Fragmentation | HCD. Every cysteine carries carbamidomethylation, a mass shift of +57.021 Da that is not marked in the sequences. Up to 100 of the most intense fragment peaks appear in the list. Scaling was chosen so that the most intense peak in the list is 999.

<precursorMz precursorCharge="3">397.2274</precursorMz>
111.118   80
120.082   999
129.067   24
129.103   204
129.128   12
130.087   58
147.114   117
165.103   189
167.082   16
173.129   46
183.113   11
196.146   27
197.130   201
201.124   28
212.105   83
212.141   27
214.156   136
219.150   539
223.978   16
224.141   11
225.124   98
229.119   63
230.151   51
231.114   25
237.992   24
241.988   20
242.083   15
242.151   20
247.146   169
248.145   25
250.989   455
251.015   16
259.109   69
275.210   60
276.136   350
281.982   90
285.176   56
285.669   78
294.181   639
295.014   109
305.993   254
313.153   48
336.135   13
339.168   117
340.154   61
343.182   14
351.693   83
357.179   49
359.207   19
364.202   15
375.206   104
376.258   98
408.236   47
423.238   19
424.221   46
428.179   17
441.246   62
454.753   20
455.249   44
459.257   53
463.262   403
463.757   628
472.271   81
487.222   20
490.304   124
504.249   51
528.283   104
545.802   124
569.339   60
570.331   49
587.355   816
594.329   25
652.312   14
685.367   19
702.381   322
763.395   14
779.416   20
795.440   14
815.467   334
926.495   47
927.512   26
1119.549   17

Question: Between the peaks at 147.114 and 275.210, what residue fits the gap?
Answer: The spacing comes out at 128.096. That corresponds to lysine (K), residue mass 128.095.

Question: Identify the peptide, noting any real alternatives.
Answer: VFQIDPNTKK (99%)

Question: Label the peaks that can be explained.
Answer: {"120.082": "imm. F", "587.355": "y5", "294.181": "y5 2+", "463.757": "y8-NH3 2+", "219.150": "a2", "463.262": "y8-H2O 2+", "276.136": "internal FQ", "815.467": "y7", "702.381": "y6", "129.103": "y1-H2O", "247.146": "b2", "214.156": "internal QI-CO", "490.304": "y4", "545.802": "y9 2+", "147.114": "y1", "375.206": "b3", "376.258": "y3", "212.105": "internal PN", "351.693": "y6 2+", "472.271": "y8 2+", "285.669": "y5-NH3 2+", "229.119": "internal ID", "441.246": "internal PNTK", "569.339": "y5-H2O", "275.210": "y2", "130.087": "y1-NH3", "285.176": "y5-H2O 2+", "230.151": "internal TK", "504.249": "internal FQID", "357.179": "internal QID", "570.331": "y5-NH3", "313.153": "internal PNT", "926.495": "y8-NH3", "408.236": "y7 2+", "201.124": "internal ID-CO", "212.141": "internal TK-H2O", "242.151": "internal QI", "428.179": "internal DPNT", "364.202": "y9 3+", "343.182": "y6-NH3 2+"}